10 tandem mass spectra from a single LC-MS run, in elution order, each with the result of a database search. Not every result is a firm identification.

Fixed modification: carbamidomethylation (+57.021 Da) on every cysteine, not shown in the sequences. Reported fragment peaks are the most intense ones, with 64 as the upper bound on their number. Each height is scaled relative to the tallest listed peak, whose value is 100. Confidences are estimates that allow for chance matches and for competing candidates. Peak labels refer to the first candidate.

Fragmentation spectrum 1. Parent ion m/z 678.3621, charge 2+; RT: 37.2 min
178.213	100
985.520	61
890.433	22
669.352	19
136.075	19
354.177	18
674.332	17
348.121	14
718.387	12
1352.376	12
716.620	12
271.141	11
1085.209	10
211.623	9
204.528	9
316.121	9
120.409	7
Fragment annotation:
674.332  y_6
985.520  y_9 +PIT
354.177  b_2-NH3
669.352  prec-H2O++
Possible sequences:
1) QK[GG]PITPETAEK (confidence 0.60)
Observed mass: 1354.710 Da

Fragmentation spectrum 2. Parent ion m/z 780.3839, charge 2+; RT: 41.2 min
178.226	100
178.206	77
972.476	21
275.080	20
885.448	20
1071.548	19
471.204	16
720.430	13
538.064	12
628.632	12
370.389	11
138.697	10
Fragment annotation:
885.448  y_8
972.476  y_9 +S
1071.548  y_10 +V
275.080  b_2 +NC
471.204  b_4-H2O
Possible sequences:
1) NCTIVSPDAGGAK[GG]R (confidence 0.90)
Calculated monoisotopic mass: 1558.7522 Da
Precursor mass error: +0.7 ppm
Observed mass: 1558.753 Da

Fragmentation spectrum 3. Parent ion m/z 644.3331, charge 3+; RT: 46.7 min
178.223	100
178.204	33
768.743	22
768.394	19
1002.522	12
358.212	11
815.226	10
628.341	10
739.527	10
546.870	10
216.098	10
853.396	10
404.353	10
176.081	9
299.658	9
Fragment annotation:
358.212  y_4
1002.522  y_10
216.098  b_2 +NT
Possible sequences:
1) NTGTEAK[GG]IQSTVTQPGGK (confidence 0.60)
Observed mass: 1929.977 Da

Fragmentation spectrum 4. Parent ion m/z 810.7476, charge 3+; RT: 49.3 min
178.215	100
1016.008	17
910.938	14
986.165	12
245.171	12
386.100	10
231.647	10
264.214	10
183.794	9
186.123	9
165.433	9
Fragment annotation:
910.938  y_14++
1016.008  y_16++ +PL
Possible sequences:
1) SPSKPLPEVTDEYK[GG]NDVKNR (confidence 0.30)
2) SPSKPLPEVTDEYKNDVK[GG]NR (confidence 0.30)
Observed mass: 2429.221 Da

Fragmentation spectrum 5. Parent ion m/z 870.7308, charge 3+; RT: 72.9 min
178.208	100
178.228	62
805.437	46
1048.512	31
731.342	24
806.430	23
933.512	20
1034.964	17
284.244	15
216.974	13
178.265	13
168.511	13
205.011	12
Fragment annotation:
805.437  y_6
933.512  y_7 +Q
1048.512  y_8 +D
Possible sequences:
1) VDGTCCYVTTYK[GG]DQPYLWAR (confidence 0.60)
Observed mass: 2609.171 Da

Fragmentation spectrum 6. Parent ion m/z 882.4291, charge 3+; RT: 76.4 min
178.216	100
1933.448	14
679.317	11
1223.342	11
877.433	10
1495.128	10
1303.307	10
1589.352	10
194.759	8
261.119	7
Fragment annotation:
679.317  y_5
877.433  b_14++
Possible sequences:
1) HRPDLLDFDSLSK[GG]DNVFENNR (confidence 0.60)
Observed mass: 2644.265 Da

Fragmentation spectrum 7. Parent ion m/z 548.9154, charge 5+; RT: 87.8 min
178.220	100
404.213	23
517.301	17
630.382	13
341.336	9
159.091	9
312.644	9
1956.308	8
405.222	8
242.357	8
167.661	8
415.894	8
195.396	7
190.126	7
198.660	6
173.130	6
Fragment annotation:
404.213  y_4
517.301  y_5 +L
630.382  y_6 +I
Possible sequences:
1) LIAHAGSLLNLAK[GG]HAASTVQILGAEK (confidence 0.60)
Observed mass: 2739.541 Da

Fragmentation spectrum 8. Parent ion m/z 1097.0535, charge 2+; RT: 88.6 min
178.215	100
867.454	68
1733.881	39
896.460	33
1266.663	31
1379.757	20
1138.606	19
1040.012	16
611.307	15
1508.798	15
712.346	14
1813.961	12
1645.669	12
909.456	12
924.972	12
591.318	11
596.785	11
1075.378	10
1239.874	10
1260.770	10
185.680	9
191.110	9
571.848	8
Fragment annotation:
611.307  y_5
712.346  y_6 +T
896.460  y_8 +AL
1138.606  y_9 +K[GG]
1266.663  y_10 +Q
1379.757  y_11 +L
1508.798  y_12 +E
1733.881  y_14 +PQ
867.454  y_14++
924.972  y_15++ +D
Possible sequences:
1) SGTVDPQELQK[GG]ALTTMGFR (confidence 0.99)
Calculated monoisotopic mass: 2192.0896 Da
Precursor mass error: +1.3 ppm
Observed mass: 2192.092 Da

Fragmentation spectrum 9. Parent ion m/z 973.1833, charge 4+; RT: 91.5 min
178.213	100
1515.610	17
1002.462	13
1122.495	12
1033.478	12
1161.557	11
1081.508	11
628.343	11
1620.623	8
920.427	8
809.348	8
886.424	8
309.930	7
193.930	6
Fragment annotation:
628.343  y_5
886.424  y_7 +EE
1161.557  y_9 +QF
920.427  b_8
1122.495  b_10 +SD
1515.610  b_13 +YDD
Possible sequences:
1) DAEAHPWLSDYDDLTSATYDK[GG]GYQFEEENPLR (confidence 0.60)
Observed mass: 3888.704 Da

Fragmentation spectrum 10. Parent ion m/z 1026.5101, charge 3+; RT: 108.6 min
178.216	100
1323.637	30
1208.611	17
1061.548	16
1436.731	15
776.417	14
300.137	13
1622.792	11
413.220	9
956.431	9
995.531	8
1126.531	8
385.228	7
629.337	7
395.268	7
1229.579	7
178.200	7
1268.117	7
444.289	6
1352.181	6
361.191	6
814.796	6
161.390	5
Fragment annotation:
776.417  y_7
1061.548  y_10 +GEV
1208.611  y_11 +F
1323.637  y_12 +D
1436.731  y_13 +L
1622.792  y_14 +W
300.137  b_3 +MPA
413.220  b_4 +I
956.431  b_9
1126.531  b_11 +AV
1268.117  y_22-NH3++
385.228  a_4
629.337  internal SK[GG]WL
Possible sequences:
1) MPAILDGEEAVSK[GG]WLDFGEVSTQEALK (confidence 0.90)
Calculated monoisotopic mass: 3076.5063 Da
Precursor mass error: +0.7 ppm
Observed mass: 3076.508 Da

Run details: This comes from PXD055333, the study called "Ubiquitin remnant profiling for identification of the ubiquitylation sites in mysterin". Sample from Homo sapiens. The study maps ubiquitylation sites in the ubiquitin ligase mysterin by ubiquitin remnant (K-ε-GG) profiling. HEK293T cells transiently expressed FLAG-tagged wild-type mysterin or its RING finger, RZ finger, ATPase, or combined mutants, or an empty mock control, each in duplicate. Sample details: strain: HEK293T; material: cells; genotype: mysterin RING finger mutant (H4014N) overexpression; extract: K-ε-GG ubiquitin remnant peptide enrichment. Digestion protease: trypsin. Data were collected with HCD fragmentation on Orbitrap Fusion Lumos.